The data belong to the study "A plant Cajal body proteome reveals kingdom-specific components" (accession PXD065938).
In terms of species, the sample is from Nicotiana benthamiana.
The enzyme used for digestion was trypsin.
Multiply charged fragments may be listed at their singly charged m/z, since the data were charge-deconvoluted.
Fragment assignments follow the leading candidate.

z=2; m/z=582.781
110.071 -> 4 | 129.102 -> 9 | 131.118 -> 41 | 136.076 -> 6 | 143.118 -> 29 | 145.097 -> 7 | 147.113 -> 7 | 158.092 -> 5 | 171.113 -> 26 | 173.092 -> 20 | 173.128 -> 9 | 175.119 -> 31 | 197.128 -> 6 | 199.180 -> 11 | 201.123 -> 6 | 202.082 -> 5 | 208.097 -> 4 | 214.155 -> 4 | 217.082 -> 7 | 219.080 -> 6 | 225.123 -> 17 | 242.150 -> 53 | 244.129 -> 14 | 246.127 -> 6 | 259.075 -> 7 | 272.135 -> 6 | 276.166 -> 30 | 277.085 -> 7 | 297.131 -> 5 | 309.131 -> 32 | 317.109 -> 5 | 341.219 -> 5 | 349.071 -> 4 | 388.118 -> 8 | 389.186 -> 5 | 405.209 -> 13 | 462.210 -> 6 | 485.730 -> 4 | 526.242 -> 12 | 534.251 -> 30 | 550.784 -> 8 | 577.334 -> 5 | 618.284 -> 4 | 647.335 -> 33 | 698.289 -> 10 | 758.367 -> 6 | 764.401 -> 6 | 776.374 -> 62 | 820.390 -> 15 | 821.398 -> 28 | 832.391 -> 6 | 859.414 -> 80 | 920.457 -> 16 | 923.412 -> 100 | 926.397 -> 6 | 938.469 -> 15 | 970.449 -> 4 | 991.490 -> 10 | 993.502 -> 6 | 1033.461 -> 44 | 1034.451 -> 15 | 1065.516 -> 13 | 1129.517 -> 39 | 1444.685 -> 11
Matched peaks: 158.092 (y1-NH3+), 175.119 (y1+), 214.155 (a2+), 225.123 (b2-NH3+), 242.150 (b2+), 259.075 (int M[Oxidation]E-H2O), 276.166 (y2+), 277.085 (int M[Oxidation]E), 389.186 (b3+), 405.209 (y3+), 462.210 (y7++), 526.242 (y8++), 534.251 (y4+), 550.784 (prec-CH4SO++), 647.335 (y5+), 758.367 (y6-H2O+), 776.374 (y6+), 859.414 (y7-CH4SO+), 923.412 (y7+), 1033.461 (y8-H2O+), 1034.451 (y8-NH3+)
Assignment: LQM[Oxidation]ELEETR
ID confidence: 99%
Competing matches: none
Explained intensity: 54% | Stretches of unproven order: none